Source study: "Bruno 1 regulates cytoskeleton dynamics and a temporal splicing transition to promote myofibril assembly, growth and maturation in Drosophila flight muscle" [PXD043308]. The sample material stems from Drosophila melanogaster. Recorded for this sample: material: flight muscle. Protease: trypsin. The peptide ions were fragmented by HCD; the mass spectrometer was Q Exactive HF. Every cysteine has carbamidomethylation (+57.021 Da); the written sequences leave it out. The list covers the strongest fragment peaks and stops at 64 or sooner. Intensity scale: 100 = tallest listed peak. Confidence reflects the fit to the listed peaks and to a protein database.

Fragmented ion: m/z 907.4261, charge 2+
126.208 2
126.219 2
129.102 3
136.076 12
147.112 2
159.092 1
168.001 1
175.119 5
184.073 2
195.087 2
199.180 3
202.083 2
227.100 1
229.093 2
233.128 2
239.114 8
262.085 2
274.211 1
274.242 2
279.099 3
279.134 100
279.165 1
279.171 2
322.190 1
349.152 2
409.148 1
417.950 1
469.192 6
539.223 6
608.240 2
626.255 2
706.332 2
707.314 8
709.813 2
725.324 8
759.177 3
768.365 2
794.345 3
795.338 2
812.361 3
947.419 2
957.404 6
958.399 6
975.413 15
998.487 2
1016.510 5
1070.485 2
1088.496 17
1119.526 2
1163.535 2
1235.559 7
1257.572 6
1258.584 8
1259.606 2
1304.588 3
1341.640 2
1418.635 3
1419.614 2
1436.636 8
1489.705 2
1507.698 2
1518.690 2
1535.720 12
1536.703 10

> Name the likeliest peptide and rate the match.
THNGESVSYLFSNVPY (confidence 99%)

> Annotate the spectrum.
136.076: imm(Y); 184.073: int SN-H2O; 202.083: int SN; 239.114: b2+; 279.134: y2+; 349.152: int FSN; 539.223: b5+; 608.240: b6-H2O+; 626.255: b6+; 707.314: b7-H2O+; 709.813: b13-H2O++; 725.324: b7+; 768.365: b14++; 794.345: b8-H2O+; 795.338: b8-NH3+; 812.361: b8+; 947.419: a9+; 957.404: b9-H2O+; 958.399: b9-NH3+; 975.413: b9+; 1070.485: b10-H2O+; 1088.496: b10+; 1235.559: b11+; 1258.584: y11-NH3+; 1304.588: b12-H2O+; 1418.635: b13-H2O+; 1419.614: b13-NH3+; 1436.636: b13+; 1518.690: b14-NH3+; 1535.720: b14+

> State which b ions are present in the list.
b2, b5, b6, b7, b8, b9, b10, b11, b13 and b14.

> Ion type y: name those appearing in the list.
y2.

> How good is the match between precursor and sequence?
Since the calculated m/z is 907.4232, the error works out to +3.2 ppm.

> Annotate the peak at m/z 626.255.
m/z: 626.255 | Ion: b6+ | Description: the first 6 residues (THNGES), charge 1+